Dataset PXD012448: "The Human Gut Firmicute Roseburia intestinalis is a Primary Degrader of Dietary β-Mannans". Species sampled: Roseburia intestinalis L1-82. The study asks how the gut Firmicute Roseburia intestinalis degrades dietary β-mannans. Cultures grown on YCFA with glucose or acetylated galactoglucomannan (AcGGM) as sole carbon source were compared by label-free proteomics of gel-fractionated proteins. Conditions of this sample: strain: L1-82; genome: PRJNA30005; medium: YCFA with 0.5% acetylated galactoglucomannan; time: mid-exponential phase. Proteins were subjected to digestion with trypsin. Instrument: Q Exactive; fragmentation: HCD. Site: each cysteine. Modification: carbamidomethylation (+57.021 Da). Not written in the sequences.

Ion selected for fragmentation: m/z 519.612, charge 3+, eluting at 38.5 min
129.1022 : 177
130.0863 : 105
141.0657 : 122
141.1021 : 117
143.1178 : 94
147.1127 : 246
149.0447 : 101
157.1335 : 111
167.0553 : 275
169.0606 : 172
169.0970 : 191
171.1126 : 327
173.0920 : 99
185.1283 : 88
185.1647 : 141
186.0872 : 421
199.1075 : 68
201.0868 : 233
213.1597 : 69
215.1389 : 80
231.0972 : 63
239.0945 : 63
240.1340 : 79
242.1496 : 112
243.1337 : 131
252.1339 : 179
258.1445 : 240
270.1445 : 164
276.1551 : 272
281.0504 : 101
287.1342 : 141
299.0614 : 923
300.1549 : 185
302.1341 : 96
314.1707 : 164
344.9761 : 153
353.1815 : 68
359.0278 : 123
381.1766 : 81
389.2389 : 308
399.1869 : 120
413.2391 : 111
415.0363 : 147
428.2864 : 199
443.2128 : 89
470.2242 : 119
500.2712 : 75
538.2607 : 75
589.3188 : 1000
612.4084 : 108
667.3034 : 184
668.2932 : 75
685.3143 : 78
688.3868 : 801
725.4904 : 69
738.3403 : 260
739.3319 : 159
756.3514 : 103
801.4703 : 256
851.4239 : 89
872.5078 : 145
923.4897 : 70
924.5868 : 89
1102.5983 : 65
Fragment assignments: y1 +K 147.11, y2 +E 276.16, y3 +L 389.24, y5 +AE 589.32, y6 +V 688.39, y7 +L 801.47, y8 +A 872.51, y10 +TE 1102.60, b2 +AN 186.09, b3 +T 287.13, b7 685.31, b8 +A 756.35, y1-H2O 129.10, y1-NH3 130.09, y2-H2O 258.14, y4-H2O 500.27, b2-NH3 169.06, b6-H2O 538.26, b7-H2O 667.30, b7-NH3 668.29, b8-H2O 738.34, b8-NH3 739.33, b9-H2O 851.42, internal PA-CO 141.10, internal VA-CO 143.12, internal AL-CO 157.13, internal PA 169.10, internal VA 171.11, internal AT 173.09, internal AL 185.13, internal LV-CO 185.16, internal TP 199.11, internal EA 201.09, internal LV 213.16, internal EL-CO 215.14, internal TE 231.10, internal EL 243.13, internal TPA-H2O 252.13, internal TPA 270.14, internal VAE 300.15, internal ATE 302.13, internal EAL 314.17, internal PATE 399.19, internal EALV 413.24, internal AELE 443.21, internal PATEA 470.22
Sequences that fit:
  ANTPATEALVAELEK | 99%
Modifications: none
Explained intensity: 75%
Backbone bonds with an ion: 10 of 14
Measured neutral mass: 1555.814 Da
Stretches of unproven order: A1-N2, P4-A5, T6-E7, A11-E12